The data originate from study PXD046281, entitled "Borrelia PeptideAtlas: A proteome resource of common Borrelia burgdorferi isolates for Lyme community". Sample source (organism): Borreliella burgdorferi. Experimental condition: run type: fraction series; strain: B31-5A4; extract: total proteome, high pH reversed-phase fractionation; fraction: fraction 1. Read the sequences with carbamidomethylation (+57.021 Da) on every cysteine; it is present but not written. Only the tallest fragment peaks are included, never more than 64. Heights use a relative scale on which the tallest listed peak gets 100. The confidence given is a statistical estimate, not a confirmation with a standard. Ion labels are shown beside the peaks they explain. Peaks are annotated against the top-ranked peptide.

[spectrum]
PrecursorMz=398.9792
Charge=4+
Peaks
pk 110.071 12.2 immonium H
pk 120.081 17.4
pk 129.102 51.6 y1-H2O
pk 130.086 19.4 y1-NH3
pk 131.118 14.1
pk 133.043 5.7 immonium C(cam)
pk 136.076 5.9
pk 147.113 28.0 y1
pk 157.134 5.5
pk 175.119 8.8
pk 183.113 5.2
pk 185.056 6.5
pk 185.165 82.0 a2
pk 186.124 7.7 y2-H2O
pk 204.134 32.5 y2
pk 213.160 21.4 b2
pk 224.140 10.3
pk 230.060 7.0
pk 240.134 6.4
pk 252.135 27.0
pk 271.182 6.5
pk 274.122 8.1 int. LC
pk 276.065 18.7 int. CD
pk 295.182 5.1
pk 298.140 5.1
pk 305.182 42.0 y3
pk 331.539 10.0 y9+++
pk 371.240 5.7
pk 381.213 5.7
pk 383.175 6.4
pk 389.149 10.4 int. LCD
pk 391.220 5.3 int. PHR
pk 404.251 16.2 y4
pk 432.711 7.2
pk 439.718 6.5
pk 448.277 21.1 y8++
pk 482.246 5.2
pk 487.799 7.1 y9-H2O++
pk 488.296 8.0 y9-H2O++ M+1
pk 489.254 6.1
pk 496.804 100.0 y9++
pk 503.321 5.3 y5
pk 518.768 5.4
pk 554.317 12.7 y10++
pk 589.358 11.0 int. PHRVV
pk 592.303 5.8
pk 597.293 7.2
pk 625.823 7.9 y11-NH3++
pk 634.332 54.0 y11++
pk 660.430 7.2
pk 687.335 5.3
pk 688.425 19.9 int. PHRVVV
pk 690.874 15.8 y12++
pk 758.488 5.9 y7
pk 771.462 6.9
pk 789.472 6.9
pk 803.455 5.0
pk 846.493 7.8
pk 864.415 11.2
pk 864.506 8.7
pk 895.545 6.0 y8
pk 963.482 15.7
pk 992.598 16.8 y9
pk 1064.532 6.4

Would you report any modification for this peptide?
Nope.

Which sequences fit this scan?
IVLCDPHRVVVTGK, probability 99%